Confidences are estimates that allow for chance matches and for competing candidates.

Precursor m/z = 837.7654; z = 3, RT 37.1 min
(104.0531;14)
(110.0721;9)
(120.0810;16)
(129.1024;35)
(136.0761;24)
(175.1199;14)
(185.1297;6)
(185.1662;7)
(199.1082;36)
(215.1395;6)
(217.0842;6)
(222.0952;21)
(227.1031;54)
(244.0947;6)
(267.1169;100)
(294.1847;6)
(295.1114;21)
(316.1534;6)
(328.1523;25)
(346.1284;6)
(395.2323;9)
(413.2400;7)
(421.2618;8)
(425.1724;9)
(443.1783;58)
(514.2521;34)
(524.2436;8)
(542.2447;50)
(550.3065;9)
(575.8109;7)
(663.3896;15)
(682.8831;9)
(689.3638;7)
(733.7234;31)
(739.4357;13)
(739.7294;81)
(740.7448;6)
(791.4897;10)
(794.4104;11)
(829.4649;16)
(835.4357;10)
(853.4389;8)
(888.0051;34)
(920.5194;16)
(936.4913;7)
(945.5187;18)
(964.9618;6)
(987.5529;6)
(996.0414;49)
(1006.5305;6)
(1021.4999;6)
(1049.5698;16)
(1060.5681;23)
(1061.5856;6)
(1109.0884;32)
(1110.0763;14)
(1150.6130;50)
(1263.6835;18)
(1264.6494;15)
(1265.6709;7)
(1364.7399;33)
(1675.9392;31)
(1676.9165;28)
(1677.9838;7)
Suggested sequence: MYPETDVPTITITEEKLEFVR
ID confidence: 0.50
Runners-up: MYPETDVPTITITEEKIEFVR (prob. 0.50)
Measured neutral mass: 2510.274 Da
Labelled peaks under the best match: imm. M = 104.05, imm. F = 120.08, imm. Y = 136.08, y1 = 175.12, internal PT = 199.11, internal TI = 215.14, internal TD = 217.08, internal PE = 227.10, a2 = 267.12, b2 = 295.11, internal TDV = 316.15, internal PET = 328.15, internal ETD = 346.13, internal PTIT = 413.24, y3 = 421.26, internal PETD = 443.18, internal PETDV = 542.24, y4 = 550.31, y9 2+ = 575.81, y5 = 663.39, y11 2+ = 682.88, y19 3+ = 739.73, y6 = 791.49, y14-H2O 2+ = 829.46, y15 2+ = 888.01, y7 = 920.52, y16 2+ = 945.52, y17 2+ = 996.04, y8 = 1049.57, y18 2+ = 1060.57, y19 2+ = 1109.09, y9 = 1150.61, y10 = 1263.68, y11 = 1364.74, y14 = 1675.94

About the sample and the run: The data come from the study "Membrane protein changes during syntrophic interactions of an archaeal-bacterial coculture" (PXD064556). The study covers Nitratidesulfovibrio vulgaris str. Hildenborough and Methanococcus maripaludis S2. Recorded for this sample: treatment: monoculture; material: whole cells; medium: CCMA medium, anaerobic, 37 °C; time: stationary phase. Protein cleavage by trypsin. The mass spectrometer used was Orbitrap Exploris 480, with HCD as the fragmentation method.